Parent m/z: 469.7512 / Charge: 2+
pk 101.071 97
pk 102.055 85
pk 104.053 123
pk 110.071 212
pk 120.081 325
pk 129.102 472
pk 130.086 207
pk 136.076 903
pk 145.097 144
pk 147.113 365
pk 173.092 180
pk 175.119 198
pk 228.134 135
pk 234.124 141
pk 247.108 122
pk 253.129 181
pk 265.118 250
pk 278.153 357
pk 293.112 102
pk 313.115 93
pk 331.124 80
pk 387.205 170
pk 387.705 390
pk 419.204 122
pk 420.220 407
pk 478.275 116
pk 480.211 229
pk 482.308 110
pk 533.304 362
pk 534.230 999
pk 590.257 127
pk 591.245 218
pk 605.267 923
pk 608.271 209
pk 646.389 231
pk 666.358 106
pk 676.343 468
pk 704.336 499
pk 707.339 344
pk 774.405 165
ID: EYLLSASR
Assignment confidence: 99%
Chemical formula: C41H67N11O14
Monoisotopic mass: 937.4869 Da
Mass error: +1.0 ppm
Explained intensity: 23%
Cleavages seen: 4 of 7
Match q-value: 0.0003
Taxon: Homo sapiens
Observed mass: 937.488 Da
Order taken from the database: E1-Y2, S5-S7
Ion assignments: 136.076 is imm. Y, 420.220 is y(4), 533.304 is y(5), 265.118 is a(2), 646.389 is y(6), 175.119 is y(1), 293.112 is b(2), 102.055 is a(1)

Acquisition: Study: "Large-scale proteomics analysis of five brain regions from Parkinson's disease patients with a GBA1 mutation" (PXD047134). The sample material stems from Homo sapiens. Protein digestion was performed with trypsin. For these measurements the instrument was Q Exactive HF and fragmentation was done by HCD.